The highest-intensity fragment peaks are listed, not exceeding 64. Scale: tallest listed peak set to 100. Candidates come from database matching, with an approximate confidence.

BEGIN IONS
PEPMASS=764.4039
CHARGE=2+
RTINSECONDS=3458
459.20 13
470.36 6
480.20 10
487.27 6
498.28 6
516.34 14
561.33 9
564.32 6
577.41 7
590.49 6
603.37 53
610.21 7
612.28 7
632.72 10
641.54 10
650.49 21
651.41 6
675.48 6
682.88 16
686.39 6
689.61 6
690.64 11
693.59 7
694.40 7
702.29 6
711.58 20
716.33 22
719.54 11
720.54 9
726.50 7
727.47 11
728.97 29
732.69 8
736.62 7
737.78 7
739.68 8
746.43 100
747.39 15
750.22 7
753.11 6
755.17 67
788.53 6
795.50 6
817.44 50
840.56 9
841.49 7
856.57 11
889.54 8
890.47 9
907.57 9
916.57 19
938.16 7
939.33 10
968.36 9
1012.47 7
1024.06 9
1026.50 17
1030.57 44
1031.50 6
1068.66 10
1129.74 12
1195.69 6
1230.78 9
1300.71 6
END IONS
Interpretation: APETVNVTISGPQSK
Reliability: 0.99
Modifications: none; Calculated monoisotopic mass: 1526.7940 Da; Error: -0.5 ppm; Bond coverage: 10 of 14; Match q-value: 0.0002; Source protein: Uncharacterized protein (NWMN_2063, A0A0H3KE83); Protein's organism: Staphylococcus aureus; Stretches of unproven order: P2-E3, P12-K15
Interpreted peaks: {"y4": 459.20, "a5": 470.36, "b5-H2O": 480.20, "y5": 516.34, "y6": 603.37, "b6": 612.28, "b7-H2O": 693.59, "b7-NH3": 694.40, "b7": 711.58, "y7": 716.33, "y14++": 728.97, "precursor-H2O++": 755.17, "b8-NH3": 795.50, "y8": 817.44, "b9-H2O": 907.57, "y9": 916.57, "y10": 1030.57, "y10 iso1": 1031.50, "y11": 1129.74, "y12": 1230.78}

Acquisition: Sample origin: Staphylococcus aureus subsp. aureus str. Newman. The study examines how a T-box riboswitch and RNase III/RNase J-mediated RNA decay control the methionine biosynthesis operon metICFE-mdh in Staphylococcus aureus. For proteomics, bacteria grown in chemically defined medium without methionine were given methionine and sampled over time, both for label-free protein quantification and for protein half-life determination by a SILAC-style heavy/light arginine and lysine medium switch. Digestion enzyme: trypsin. For these spectra the fragmentation method was CID. Fragment m/z values are accurate only to about 0.5.